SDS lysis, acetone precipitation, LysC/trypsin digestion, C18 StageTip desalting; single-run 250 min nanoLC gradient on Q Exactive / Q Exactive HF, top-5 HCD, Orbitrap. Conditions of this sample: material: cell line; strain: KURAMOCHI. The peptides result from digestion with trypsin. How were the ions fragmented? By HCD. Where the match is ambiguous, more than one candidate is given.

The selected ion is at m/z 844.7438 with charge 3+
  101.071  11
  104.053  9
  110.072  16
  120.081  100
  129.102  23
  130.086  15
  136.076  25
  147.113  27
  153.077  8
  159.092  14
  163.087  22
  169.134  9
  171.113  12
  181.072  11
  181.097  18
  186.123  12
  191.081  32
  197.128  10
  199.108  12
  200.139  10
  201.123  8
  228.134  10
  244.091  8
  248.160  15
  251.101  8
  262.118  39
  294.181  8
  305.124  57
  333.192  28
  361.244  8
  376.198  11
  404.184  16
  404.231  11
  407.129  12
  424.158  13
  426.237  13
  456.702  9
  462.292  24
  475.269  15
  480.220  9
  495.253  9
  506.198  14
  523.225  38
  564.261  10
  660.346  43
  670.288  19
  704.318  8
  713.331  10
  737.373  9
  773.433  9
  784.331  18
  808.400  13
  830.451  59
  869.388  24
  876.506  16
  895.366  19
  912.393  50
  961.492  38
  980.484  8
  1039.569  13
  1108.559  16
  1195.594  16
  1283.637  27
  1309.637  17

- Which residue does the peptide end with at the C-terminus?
  That is lysine (K).

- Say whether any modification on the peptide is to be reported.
  Yes; carbamylation on the N-terminus.

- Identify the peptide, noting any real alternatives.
  1) [Carbamyl]-HQDVFNQPTLNSFMGLGQAAWK 99%

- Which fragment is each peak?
  * 120.081 = imm. F
* 830.451 = y8
* 912.393 = b7
* 660.346 = y6
* 262.118 = b4^2
* 523.225 = b4
* 961.492 = y9
* 333.192 = y2
* 147.113 = y1
* 129.102 = y1-H2O
* 670.288 = b5
* 895.366 = b7-NH3
* 181.097 = internal-PT-H2O
* 784.331 = b6
* 1309.637 = y12
* 1108.559 = y10
* 1195.594 = y11
* 110.072 = imm. H
* 130.086 = y1-NH3
* 475.269 = y4
* 159.092 = imm. W
* 506.198 = b4-NH3
* 426.237 = internal-PTLN
* 424.158 = b3
* 407.129 = b3-NH3
* 199.108 = internal-PT
* 171.113 = internal-GL
* 181.072 = b1
* 101.071 = imm. Q
* 404.231 = y3
* 228.134 = internal-LN
* 200.139 = internal-LN-CO
* 456.702 = b7^2
* 104.053 = imm. M
* 773.433 = y7
* 244.091 = internal-QD
* 153.077 = a1
* 704.318 = b12-NH3^2

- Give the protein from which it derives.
  Fumarylacetoacetase (FAH, P16930), residues 58 to 79.

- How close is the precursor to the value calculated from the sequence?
  The m/z should be 844.7411 in theory, so the error is +3.2 ppm.

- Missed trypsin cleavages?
  Zero.

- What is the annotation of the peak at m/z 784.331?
  Identity of m/z 784.331: b6 - the first 6 residues (HQDVFN), charge 1+.